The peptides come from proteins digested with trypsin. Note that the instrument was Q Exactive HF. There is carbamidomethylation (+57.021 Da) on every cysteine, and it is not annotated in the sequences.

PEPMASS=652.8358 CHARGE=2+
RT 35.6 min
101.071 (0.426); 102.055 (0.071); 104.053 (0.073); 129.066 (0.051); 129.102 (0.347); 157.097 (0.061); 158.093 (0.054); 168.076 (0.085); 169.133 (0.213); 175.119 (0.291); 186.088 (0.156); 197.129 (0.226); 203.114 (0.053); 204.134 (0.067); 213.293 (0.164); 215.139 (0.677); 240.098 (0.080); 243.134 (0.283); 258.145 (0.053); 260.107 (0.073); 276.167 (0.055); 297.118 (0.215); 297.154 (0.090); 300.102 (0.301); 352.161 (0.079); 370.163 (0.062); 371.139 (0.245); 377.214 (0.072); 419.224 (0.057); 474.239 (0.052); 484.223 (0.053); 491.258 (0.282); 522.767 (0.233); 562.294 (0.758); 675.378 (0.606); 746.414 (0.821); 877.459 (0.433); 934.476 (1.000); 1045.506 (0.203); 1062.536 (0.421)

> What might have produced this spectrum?
1) LEQGMALANTTR | 99%

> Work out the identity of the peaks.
{"y1": 175.12, "y2": 276.17, "y3": 377.21, "y4": 491.26, "y5": 562.29, "y6": 675.38, "y7": 746.41, "y8": 877.46, "y9": 934.48, "y10": 1062.54, "b2": 243.13, "y1-NH3": 158.09, "y10-NH3": 1045.51, "y10-H2O^2": 522.77, "a2": 215.14, "internal-QG": 186.09, "internal-GMA": 260.11, "Q immonium": 101.07, "E immonium": 102.06, "M immonium": 104.05}

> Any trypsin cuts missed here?
Missed sites: 0.

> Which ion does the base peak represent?
m/z 934.476: y9, the last 9 residues (GMALANTTR), charge 1+.

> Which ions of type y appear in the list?
y1, y2, y3, y4, y5, y6, y7, y8, y9 and y10.

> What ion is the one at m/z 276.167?
The peak at m/z 276.167 belongs to y2, i.e. the last 2 residues (TR), charge 1+.